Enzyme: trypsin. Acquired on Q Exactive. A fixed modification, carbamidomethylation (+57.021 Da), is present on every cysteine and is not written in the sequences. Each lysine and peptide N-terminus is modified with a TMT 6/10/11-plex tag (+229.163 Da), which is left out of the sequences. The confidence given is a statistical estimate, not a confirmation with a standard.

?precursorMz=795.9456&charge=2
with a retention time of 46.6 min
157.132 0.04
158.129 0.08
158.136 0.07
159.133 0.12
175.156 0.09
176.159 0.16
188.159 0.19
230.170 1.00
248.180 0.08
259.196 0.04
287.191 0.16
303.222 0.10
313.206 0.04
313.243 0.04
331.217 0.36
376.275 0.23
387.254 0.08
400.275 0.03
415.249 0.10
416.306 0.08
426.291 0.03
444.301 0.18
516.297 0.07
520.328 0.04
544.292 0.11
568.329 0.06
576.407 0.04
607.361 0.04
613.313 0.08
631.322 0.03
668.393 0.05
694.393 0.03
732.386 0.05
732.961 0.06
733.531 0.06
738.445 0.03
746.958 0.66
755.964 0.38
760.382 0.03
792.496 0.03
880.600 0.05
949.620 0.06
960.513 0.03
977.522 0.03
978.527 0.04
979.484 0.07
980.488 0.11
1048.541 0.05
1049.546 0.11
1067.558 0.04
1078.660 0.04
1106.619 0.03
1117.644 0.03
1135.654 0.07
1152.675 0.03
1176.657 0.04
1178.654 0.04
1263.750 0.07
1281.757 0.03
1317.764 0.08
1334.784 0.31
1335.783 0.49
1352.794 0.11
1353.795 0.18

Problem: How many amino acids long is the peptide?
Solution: Its length is 7 residues.

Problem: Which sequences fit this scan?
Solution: GQES(+79.97)FKK
Probability correct: 0.99
Next best: n/a

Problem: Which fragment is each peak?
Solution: y1 at 376.275 | y2 at 733.531 | y3 at 880.600 | b1 at 287.191 | b2 at 415.249 | b3 at 544.292 | y4-98 at 949.620 | y5-98 at 1078.660 | b4-98 at 613.313 | b5-98 at 760.382 | b6-98 at 1117.644 | a1 at 259.196 | a2 at 387.254 | a3 at 516.297 | parent-98^2 at 746.958 | tag ion at 230.170

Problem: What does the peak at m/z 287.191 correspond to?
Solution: Peak at m/z 287.191, assigned b1: the first residue (G), charge 1+.

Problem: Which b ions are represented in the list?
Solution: b1, b2 and b3.